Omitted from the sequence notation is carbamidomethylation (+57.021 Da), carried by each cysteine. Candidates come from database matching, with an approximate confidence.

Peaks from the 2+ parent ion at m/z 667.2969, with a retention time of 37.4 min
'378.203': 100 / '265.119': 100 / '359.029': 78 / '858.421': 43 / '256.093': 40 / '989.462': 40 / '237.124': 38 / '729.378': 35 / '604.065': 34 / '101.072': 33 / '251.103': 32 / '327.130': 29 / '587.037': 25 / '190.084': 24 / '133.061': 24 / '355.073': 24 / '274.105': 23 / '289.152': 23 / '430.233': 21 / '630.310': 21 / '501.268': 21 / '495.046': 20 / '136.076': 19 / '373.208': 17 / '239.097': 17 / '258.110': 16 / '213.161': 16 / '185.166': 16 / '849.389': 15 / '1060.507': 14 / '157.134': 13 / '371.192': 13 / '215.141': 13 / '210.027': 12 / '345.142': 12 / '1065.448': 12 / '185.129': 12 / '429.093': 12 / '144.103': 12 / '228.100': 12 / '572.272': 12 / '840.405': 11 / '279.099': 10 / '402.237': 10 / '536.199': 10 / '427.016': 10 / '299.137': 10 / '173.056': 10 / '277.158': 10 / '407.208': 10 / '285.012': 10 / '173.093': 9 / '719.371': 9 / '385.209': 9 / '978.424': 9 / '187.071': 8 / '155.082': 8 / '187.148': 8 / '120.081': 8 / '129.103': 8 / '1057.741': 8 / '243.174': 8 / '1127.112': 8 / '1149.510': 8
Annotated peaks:
129.103 → y1-H2O
173.056 → b2
256.093 → b3-H2O
258.110 → EAG internal
274.105 → b3
327.130 → b4-H2O
345.142 → b4
373.208 → y3
430.233 → y4
501.268 → y5
572.272 → y11-H2O(2+)
630.310 → y6
729.378 → y7
840.405 → y8-H2O
858.421 → y8
989.462 → y9
1060.507 → y10
What it could be: {"DGTAMEVEAGPEK": "90%"}
Modifications: none | Formula: C54H88N14O23S | Calculated mass: 1332.5867 Da | Intensity explained: 29% | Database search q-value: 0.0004 | Source protein: 26S proteasome non-ATPase regulatory subunit 1 homolog (AXG93_2458s1040, A0A176VH78) | Position in protein: 990-1002 | Measured neutral mass: 1332.579 Da

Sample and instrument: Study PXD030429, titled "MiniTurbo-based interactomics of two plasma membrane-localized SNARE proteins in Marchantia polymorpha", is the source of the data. Organism: Marchantia polymorpha. The protease here was trypsin. Peptides were fragmented with HCD and the spectra were recorded on Q Exactive.